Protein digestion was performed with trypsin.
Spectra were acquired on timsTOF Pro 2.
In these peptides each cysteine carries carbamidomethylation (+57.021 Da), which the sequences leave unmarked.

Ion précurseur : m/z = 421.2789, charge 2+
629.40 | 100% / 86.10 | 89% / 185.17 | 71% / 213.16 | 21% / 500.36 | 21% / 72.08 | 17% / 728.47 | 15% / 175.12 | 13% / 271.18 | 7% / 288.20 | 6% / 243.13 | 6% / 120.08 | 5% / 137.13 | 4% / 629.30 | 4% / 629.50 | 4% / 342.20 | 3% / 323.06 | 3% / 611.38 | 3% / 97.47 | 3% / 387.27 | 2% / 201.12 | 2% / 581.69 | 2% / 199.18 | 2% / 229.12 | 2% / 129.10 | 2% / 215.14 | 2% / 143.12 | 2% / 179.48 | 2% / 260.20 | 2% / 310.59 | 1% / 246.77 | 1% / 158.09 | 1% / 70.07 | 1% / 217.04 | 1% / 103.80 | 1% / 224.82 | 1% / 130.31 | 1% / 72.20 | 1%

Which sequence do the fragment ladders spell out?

In neutral form, the 2+ precursor at m/z 421.2789 has a mass of 840.543 Da.

y series | from C-terminus | start H2O + H+ (19.018):
y1 175.12: +156.10 = R
y2 288.20: +113.08 = L/I
y3 387.27: +99.07 = V
y4 500.36: +113.09 = L/I
y5 629.40: +129.04 = E
y6 728.47: +99.07 = V
From: last y ion; to: whole peptide (MH+); difference: 113.08 = L/I

b ions, from the N-terminus, starting at a proton (1.007):
b2 213.16: +212.15 = maybe L/I + V; order not shown
b3 342.20: +129.04 = E

Calculated mass 840.543 Da; matched peptide IVEIVLR. The masses do not tell L from I, so that choice is not read from the ladders.

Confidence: near certain, 98%
Assigned peaks: immonium V = 72.08 | immonium L/I = 86.10 | y1-NH3 = 158.09 | y1 = 175.12 | a2 = 185.17 | internal VE-CO = 201.12 | b2 = 213.16 | internal EI-CO = 215.14 | internal VE = 229.12 | internal EI = 243.13 | y2-NH3 = 271.18 | y2 = 288.20 | b3 = 342.20 | y3 = 387.27 | y4 = 500.36 | y5 = 629.40 | y6 = 728.47